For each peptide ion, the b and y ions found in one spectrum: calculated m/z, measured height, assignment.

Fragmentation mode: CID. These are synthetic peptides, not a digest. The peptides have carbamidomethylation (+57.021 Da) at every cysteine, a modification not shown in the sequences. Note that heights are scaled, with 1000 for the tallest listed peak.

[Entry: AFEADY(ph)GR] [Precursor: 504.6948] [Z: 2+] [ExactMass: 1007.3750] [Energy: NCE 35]
n	m/z	INTENSITY	annotation
1	175.119	10	y1
2	219.113	520	b2
3	232.140	80	y2
4	295.602	60	y4^2
5	348.155	300	b3
6	395.642	270	y6^2
7	419.193	160	b4
8	469.176	160	y7^2
9	475.170	220	y3
10	534.219	130	b5
11	590.197	440	y4
12	661.234	1000	y5
13	777.249	30	b6
14	790.277	680	y6
END

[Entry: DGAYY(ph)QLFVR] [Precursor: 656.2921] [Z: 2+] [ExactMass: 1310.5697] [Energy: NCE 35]
n	m/z	INTENSITY	annotation
1	244.093	110	b3
2	274.187	200	y2
3	407.156	130	b4
4	421.256	670	y3
5	534.340	190	y4
6	534.749	1000	y7^2
7	570.268	360	y8^2
8	598.779	130	y9^2
9	650.186	30	b5
10	662.398	230	y5
11	778.244	100	b6
12	891.328	220	b7
13	905.428	830	y6
14	1038.397	380	b8
15	1068.491	340	y7
16	1137.465	220	b9
17	1139.529	20	y8
18	1196.550	20	y9
END

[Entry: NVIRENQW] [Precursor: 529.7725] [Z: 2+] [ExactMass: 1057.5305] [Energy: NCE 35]
n	m/z	INTENSITY	annotation
1	205.097	520	y1
2	214.119	330	b2
3	242.156	30	b4^2
4	327.203	180	b3
5	333.156	90	y2
6	363.698	30	b6^2
7	366.675	20	y5^2
8	423.217	40	y6^2
9	427.728	600	b7^2
10	447.199	80	y3
11	472.751	120	y7^2
12	483.304	130	b4
13	576.241	30	y4
14	612.346	120	b5
15	726.389	380	b6
16	732.342	320	y5
17	845.426	1000	y6
18	854.448	920	b7
END